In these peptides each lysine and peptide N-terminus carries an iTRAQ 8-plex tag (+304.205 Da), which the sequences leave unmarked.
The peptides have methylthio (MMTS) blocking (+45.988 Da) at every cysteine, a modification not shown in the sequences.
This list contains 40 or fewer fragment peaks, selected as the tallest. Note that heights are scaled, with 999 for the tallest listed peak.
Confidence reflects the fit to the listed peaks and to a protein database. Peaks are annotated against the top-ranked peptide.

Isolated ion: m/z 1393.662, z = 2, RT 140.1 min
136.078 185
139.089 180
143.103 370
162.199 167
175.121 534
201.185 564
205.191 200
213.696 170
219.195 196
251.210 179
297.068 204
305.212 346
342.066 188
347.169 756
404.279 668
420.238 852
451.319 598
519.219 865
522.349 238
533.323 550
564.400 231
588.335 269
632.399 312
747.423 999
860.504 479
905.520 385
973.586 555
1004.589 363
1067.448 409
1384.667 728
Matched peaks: 175.12 is y1; 347.17 is y3; 519.22 is y5; 1067.45 is y11; 420.24 is b1; 533.32 is b2; 632.40 is b3; 747.42 is b4; 860.50 is b5; 973.59 is b6; 1384.67 is parent-H2O(2+); 136.08 is imm(Y); 305.21 is intact tag
Proposed sequence: DLVDILYAENGPDFGAASDGDGDR [very likely]
Mods: only the fixed ones
Theoretical neutral mass: 2785.2986 Da
Matched intensity: 59%
Bond coverage: 10 of 23
Protein: phosphoglucomutase (alpha-D-glucose-1,6-bisphosphate-dependent) (LLUT_LOCUS1792, A0AAV1VV32)
Protein positions: 333-356
Measured neutral mass: 2785.309 Da

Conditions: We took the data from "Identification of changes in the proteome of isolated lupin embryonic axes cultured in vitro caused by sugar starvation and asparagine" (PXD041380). Species listed for the study: Lupinus albus and Lupinus mutabilis. Sample conditions: material: embryonic axes; time: 96 h in vitro culture; medium: Heller medium. Proteins were subjected to digestion with trypsin. Instrument = Q Exactive.